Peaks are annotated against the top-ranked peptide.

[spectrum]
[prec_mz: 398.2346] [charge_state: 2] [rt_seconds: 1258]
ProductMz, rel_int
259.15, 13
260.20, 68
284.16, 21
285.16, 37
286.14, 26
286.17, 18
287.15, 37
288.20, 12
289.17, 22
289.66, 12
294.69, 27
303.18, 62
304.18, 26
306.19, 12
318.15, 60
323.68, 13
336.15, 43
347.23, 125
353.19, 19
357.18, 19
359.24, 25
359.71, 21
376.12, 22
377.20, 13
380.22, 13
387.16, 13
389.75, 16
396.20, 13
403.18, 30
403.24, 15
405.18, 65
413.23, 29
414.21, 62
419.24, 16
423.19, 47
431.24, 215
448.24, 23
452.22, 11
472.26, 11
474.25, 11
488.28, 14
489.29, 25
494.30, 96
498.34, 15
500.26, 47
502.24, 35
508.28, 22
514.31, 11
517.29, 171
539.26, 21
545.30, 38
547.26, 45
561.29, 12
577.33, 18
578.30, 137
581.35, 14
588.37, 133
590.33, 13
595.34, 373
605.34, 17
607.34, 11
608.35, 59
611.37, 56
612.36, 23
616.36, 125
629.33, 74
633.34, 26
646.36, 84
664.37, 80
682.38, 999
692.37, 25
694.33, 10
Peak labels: 260.20 is y2 +LK, 347.23 is y3 +S, 494.30 is y4 +F, 595.34 is y5 +T, 682.38 is y6 +S, 577.33 is y5-18, 289.17 is y5-18^2, 289.66 is y5-17^2, 664.37 is y6-18, 284.16 is b3-18, 431.24 is b4-18, 318.15 is internal-STF-18, 336.15 is internal-STF, 423.19 is internal-STFS
Proposed sequence: ISTFSLK
Match probability: 0.98
Lower-ranked matches: n/a
Mods: none
Theoretical neutral mass: 794.4538 Da
Bonds covered: 5 of 6
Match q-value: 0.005
Protein's organism: Myxococcus xanthus

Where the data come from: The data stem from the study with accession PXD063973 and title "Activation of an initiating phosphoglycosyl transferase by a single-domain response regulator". Organism(s): Myxococcus xanthus DK 1622. Recorded for this sample: strain: DK1622 background; material: cells. Proteins were subjected to digestion with trypsin. Fragment spectra were generated by HCD and measured on Orbitrap Exploris 480.